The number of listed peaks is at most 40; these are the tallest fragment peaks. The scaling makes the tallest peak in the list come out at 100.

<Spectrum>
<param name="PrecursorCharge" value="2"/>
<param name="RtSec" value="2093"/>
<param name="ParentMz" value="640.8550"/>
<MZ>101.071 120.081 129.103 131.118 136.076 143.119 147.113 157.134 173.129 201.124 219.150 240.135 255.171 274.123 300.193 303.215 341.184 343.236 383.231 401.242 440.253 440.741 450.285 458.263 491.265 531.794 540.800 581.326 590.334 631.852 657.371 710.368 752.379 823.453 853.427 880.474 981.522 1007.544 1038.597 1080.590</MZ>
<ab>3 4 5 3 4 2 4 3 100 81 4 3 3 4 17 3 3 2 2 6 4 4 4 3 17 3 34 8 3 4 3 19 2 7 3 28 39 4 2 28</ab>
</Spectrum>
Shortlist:
#1 TVVTGIEMFRK, probability 0.99
Mods: none; Formula: C57H97N15O16S; Intensity explained: 90%; Bond coverage: 10 of 10; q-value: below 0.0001; Order not fixed by the main ion series: none
Peak assignments: 147.113 = y_1+ | 303.215 = y_2+ | 450.285 = y_3+ | 581.326 = y_4+ | 710.368 = y_5+ | 823.453 = y_6+ | 880.474 = y_7+ | 440.741 = y_7++ | 981.522 = y_8+ | 491.265 = y_8++ | 1080.590 = y_9+ | 540.800 = y_9++ | 590.334 = y_10++ | 201.124 = b_2+ | 300.193 = b_3+ | 401.242 = b_4+ | 458.263 = b_5+ | 129.103 = y_1-H2O+ | 531.794 = y_9-H2O++ | 383.231 = b_4-H2O+ | 440.253 = b_5-H2O+ | 173.129 = a_2+ | 631.852 = p-H2O++ | 120.081 = Imm-F

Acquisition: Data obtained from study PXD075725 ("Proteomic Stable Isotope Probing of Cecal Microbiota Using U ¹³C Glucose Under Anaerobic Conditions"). Proteins were digested with trypsin. Data were collected with HCD fragmentation on Orbitrap Fusion Lumos.